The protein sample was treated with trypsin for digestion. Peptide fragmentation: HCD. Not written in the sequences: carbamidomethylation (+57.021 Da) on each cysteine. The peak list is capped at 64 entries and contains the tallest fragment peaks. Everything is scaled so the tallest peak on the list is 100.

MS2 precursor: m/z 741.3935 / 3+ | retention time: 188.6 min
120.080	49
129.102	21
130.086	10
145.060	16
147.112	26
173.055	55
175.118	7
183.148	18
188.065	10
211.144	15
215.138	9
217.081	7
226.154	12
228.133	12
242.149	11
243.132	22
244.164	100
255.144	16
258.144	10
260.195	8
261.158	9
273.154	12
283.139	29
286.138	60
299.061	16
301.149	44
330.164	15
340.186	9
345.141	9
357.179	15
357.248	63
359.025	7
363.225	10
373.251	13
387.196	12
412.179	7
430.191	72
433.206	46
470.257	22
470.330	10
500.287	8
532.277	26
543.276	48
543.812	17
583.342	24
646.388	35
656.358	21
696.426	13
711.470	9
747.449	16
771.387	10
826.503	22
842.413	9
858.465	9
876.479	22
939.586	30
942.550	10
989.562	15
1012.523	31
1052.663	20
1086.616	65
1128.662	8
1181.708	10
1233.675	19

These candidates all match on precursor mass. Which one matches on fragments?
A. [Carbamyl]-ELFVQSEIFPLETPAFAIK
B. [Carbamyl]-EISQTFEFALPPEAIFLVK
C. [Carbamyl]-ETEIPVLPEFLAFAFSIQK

A. Count of matched b and y ions: 12 for A, 3 for B and 2 for C.

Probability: 0.99
Labelled peaks:
120.08	Imm-F
129.10	y1-H2O+
130.09	y1-NH3+
145.06	a1+
147.11	y1+
173.06	b1+
258.14	a2+
260.20	y2+
286.14	b2+
330.16	SEI internal
340.19	PLE internal
345.14	QSE internal
433.21	b3+
500.29	PAFAI internal
532.28	b4+
543.81	y10++
646.39	y6+
858.47	y8-H2O+
876.48	y8+
989.56	y9+
1086.62	y10+
1233.68	y11+